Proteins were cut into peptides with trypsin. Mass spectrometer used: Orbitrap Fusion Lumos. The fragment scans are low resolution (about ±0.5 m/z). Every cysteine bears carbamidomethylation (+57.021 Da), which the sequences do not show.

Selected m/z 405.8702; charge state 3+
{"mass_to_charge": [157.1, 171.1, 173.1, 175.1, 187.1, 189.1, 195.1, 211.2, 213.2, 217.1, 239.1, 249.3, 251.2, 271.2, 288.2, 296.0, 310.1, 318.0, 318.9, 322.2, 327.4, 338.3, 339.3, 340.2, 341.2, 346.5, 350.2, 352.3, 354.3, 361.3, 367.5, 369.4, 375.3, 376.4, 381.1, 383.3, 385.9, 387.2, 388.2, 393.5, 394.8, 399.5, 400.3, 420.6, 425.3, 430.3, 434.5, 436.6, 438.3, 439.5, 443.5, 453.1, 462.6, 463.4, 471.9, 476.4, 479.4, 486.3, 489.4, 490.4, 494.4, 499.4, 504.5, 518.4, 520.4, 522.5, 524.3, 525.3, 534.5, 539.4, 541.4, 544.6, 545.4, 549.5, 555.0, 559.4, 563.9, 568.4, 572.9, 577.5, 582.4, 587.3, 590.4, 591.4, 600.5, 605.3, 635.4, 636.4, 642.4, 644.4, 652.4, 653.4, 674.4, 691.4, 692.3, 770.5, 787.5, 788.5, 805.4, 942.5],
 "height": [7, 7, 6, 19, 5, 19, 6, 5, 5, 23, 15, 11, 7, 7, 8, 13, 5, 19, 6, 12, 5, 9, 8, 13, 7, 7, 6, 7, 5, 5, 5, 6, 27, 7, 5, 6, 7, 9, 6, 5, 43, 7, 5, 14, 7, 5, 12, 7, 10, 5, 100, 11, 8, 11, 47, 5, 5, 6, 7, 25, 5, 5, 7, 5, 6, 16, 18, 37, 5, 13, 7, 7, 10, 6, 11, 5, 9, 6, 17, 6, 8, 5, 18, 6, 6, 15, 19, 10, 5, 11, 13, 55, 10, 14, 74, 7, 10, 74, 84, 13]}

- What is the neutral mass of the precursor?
  The calculation (m/z − 1.00728) × 3 returns 1214.589 Da.

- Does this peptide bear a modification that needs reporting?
  No, none to report.

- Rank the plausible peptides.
  ATTHLSDDSIR
Assignment confidence: 0.99
Could also be: n/a

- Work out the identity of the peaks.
  y1-H2O (157.1), b2 (173.1), y1 (175.1), y2 (288.2), y3 (375.3), y3 M+1 (376.4), y8++ (471.9), y4 (490.4), y9++ (522.5), b5 (524.3), y10-H2O++ (563.9), y10++ (572.9), y5 (605.3), y6-H2O (674.4), y6 (692.3), y7 (805.4), y8 (942.5)

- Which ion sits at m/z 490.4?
  At m/z 490.4 the ion is y4, which denotes the last 4 residues (DSIR), charge 1+.

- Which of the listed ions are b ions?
  b2 and b5.

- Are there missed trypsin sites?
  The peptide contains none.

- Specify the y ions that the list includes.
  y1, y2, y3, y4, y5, y6, y7, y8, y9 and y10.